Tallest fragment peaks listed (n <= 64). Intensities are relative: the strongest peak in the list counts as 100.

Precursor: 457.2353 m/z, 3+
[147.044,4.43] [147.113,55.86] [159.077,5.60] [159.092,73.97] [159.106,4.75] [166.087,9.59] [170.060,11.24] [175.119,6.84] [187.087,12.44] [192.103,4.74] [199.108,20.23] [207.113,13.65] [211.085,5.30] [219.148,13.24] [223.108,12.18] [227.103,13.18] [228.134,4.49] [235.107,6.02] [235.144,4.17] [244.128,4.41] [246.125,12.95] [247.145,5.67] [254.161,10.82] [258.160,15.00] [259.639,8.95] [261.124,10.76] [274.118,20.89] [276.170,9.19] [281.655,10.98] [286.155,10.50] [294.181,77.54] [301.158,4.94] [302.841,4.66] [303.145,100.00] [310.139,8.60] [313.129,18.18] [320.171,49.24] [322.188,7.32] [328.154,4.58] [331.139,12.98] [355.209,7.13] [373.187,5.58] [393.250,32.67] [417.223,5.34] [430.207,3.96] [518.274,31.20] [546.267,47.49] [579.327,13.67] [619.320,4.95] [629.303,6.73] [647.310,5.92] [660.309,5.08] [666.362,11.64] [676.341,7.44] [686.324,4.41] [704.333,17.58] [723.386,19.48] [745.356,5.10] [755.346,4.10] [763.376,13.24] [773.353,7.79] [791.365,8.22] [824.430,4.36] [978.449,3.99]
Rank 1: YRPETGSWVFK [firm]
Formula: C65H92N16O17; Calculated mass: 1368.6826 Da; Precursor mass error: +1.0 ppm; Explained intensity: 81%; Cleavages seen: 9 of 10; Protein's organism: Homo sapiens; Observed mass: 1368.684 Da; Peptide ends: one end was not made by the enzyme; Order not fixed by the main ion series: Y1-R2
Assigned peaks:
- y1, 147.113
- TG internal, 159.077
- immonium W, 159.092
- PE-CO internal, 199.108
- VF-CO internal, 219.148
- PE internal, 227.103
- SW-CO internal, 246.125
- VF internal, 247.145
- RP internal, 254.161
- WV-CO internal, 258.160
- SW internal, 274.118
- y2-H2O, 276.170
- y4-NH3 2+, 281.655
- WV internal, 286.155
- y2, 294.181
- b2-NH3, 303.145
- GSW-H2O internal, 313.129
- b2, 320.171
- GSW internal, 331.139
- SWV internal, 373.187
- y3, 393.250
- b3, 417.223
- GSWV internal, 430.207
- a4, 518.274
- b4, 546.267
- y4, 579.327
- a5, 619.320
- b5-H2O, 629.303
- b5, 647.310
- y5, 666.362
- a6, 676.341
- b6-H2O, 686.324
- b6, 704.333
- y6, 723.386
- a7, 763.376
- b7-H2O, 773.353
- b7, 791.365
- y7, 824.430

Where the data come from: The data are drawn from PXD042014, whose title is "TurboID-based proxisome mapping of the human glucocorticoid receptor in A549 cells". Species: Homo sapiens. The sample: strain: A549; material: cells; extract: streptavidin pull-down of biotinylated proteins. Enzyme used for proteolysis: trypsin. These are HCD spectra acquired on Q Exactive HF.